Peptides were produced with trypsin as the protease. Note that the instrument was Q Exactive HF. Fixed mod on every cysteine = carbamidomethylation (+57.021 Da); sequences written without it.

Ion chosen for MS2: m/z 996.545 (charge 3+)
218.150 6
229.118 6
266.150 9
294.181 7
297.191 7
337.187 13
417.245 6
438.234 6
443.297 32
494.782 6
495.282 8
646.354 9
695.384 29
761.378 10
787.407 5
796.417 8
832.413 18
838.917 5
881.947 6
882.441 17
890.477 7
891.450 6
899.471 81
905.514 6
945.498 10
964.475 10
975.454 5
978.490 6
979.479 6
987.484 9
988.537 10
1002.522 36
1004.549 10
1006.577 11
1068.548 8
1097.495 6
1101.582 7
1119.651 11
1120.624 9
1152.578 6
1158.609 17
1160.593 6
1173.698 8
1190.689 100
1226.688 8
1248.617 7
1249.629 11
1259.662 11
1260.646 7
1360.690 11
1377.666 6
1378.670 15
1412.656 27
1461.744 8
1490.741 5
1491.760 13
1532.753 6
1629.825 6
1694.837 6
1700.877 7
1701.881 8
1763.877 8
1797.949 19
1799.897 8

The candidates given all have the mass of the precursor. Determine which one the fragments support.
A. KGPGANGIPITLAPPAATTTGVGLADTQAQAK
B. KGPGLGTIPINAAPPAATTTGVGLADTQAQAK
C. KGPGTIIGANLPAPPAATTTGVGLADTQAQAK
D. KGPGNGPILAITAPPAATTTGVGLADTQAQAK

The answer is A. The counts of b and y ions that match are 20 for A, 17 for B, 17 for C and 18 for D.

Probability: 99%
Peak assignments:
y2	218.15
b3-NH3	266.15
internal APPA	337.19
y4	417.25
internal PPAAT	438.23
b11-H2O^2	494.78
y6	646.35
b8	695.38
y7	761.38
y8	832.41
y19^2	899.47
b10	905.51
y9	945.50
y10	1002.52
b11	1006.58
y11	1101.58
b12	1119.65
y12	1158.61
b13	1190.69
y13	1259.66
y14	1360.69
y15	1461.74
y18	1700.88
y18 isotope	1701.88
y19	1797.95